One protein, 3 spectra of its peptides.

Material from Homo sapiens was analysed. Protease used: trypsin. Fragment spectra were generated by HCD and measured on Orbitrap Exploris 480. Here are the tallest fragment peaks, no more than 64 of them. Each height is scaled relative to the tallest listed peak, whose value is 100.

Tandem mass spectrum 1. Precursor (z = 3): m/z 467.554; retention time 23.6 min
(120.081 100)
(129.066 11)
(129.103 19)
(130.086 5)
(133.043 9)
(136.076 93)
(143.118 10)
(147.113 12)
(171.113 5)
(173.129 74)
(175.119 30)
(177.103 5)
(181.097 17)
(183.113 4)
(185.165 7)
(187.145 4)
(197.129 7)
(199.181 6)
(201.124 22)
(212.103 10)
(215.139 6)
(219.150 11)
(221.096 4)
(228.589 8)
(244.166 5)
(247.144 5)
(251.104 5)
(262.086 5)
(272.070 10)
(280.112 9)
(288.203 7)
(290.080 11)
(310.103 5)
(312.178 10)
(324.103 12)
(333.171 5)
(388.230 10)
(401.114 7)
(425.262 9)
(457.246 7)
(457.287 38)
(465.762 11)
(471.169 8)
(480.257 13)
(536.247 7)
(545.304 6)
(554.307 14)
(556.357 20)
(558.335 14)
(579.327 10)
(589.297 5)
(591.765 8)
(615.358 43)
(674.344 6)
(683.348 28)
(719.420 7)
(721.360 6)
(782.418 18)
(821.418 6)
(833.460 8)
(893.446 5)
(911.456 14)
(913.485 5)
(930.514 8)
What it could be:
1) SLEC[Carbamidomethyl]EVEELHR | high, 99%
Peak labels: 133.043: imm C(cam), 173.129: a2, 175.119: y1, 183.113: b2-H2O, 201.124: b2, 312.178: y2, 333.171: y5-H2O^2, 425.262: y3, 536.247: y8^2, 554.307: y4, 591.765: y9-H2O^2, 683.348: y5, 782.418: y6, 893.446: y7-H2O, 911.456: y7

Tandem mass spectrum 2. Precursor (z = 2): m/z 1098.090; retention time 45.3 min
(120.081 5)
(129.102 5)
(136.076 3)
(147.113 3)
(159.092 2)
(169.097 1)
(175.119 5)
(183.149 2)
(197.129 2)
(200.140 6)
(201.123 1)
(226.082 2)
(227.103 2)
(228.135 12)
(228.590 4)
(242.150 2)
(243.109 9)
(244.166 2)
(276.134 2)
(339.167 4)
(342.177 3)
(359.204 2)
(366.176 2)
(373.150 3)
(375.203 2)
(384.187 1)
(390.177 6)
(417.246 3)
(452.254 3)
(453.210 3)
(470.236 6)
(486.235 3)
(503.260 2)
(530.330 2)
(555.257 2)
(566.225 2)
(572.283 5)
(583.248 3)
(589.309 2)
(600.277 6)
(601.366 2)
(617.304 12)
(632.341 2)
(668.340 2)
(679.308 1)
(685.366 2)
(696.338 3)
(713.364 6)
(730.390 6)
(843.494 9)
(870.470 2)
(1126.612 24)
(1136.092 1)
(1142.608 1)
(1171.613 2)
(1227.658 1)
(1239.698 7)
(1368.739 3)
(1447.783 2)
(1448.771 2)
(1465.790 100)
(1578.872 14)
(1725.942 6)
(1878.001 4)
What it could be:
1) NLNQFLPELPADLEAILER | high, 99%
Peak labels: 120.081: imm F, 169.097: int(PA), 175.119: y1, 200.140: a2, 227.103: int(PE), 228.135: b2, 243.109: int(NQ), 276.134: int(QF), 342.177: b3, 390.177: int(NQF), 417.246: y3, 453.210: b4-NH3, 470.236: b4, 503.260: int(LNQF), 530.330: y4, 589.309: a5, 600.277: b5-NH3, 601.366: y5, 617.304: b5, 713.364: b6-NH3, 730.390: b6, 843.494: y7, 1126.612: y10, 1239.698: y11, 1368.739: y12, 1448.771: y13-NH3, 1578.872: y14, 1725.942: y15

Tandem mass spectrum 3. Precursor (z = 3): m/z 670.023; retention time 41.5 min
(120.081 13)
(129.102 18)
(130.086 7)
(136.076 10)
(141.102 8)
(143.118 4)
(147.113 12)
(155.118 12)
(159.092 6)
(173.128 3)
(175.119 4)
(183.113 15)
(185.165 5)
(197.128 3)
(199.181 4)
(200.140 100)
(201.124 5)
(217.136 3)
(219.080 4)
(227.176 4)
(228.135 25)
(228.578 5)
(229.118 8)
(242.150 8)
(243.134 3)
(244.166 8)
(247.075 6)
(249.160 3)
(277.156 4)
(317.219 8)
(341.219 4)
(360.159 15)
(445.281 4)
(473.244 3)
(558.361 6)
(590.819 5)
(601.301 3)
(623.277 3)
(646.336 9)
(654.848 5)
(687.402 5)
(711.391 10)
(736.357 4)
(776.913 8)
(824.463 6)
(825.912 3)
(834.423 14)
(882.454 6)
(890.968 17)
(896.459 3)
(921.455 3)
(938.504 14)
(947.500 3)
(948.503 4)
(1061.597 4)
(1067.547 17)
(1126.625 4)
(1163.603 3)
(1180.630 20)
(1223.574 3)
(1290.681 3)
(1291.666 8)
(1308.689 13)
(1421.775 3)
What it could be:
1) NILDMLQLENHELQGLK | high, 99%
Peak labels: 129.102: y1-H2O, 130.086: y1-NH3, 147.113: y1, 199.181: int(IL-CO), 200.140: a2, 201.124: int(LD-CO), 219.080: int(DM-CO), 227.176: int(IL), 228.135: b2, 229.118: int(LD), 242.150: int(LQ), 243.134: int(LE), 247.075: int(DM), 317.219: y3, 341.219: b3, 360.159: int(LDM), 445.281: y4, 473.244: int(ILDM), 558.361: y5, 590.819: y10^2, 646.336: y11-NH3^2, 654.848: y11^2, 687.402: y6, 711.391: y12^2, 776.913: y13^2, 824.463: y7, 825.912: y14-NH3^2, 834.423: y14^2, 882.454: y15-NH3^2, 890.968: y15^2, 938.504: y8, 947.500: y16^2, 1067.547: y9, 1163.603: y10-NH3, 1180.630: y10, 1290.681: y11-H2O, 1291.666: y11-NH3, 1308.689: y11, 1421.775: y12

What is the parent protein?
Centriolin (CNTRL, Q7Z7A1).